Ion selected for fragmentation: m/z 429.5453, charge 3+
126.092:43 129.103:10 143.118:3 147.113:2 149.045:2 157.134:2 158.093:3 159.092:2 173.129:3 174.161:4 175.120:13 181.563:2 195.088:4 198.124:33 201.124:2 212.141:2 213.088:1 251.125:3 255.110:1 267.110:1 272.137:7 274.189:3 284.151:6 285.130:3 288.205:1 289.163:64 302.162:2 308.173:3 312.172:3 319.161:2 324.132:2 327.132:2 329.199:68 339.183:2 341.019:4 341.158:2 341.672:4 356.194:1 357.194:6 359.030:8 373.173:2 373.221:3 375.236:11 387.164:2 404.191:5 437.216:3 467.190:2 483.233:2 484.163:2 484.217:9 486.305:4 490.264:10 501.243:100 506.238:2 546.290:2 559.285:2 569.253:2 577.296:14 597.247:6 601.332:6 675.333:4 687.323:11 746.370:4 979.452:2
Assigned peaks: {"175.120": "y1", "274.189": "y2", "375.236": "y3", "490.264": "y4", "577.296": "y5", "979.452": "y8", "308.173": "b3", "437.216": "b4", "597.247": "b5", "158.093": "y1-NH3", "559.285": "y5-H2O", "143.118": "a2", "569.253": "a5"}
Top hit: LGHEC(cam)LSDTVR
Match confidence: high, 90%
Chemical formula: C52H87N17O19S; Intensity explained: 14%; Bond coverage: 8 of 10; Protein: Nucleoporin NUP120 (NUP120, P35729); Location: 891-901; Organism: Saccharomyces cerevisiae; Precursor neutral mass: 1285.614 Da; Stretches of unproven order: L1-H3

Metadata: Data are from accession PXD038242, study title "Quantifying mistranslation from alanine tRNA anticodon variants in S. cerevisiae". The sample is from Saccharomyces cerevisiae. The sample: material: cells; medium: medium lacking leucine and uracil. The proteins were cleaved with trypsin. Fragmentation by HCD; spectra measured on Orbitrap Eclipse.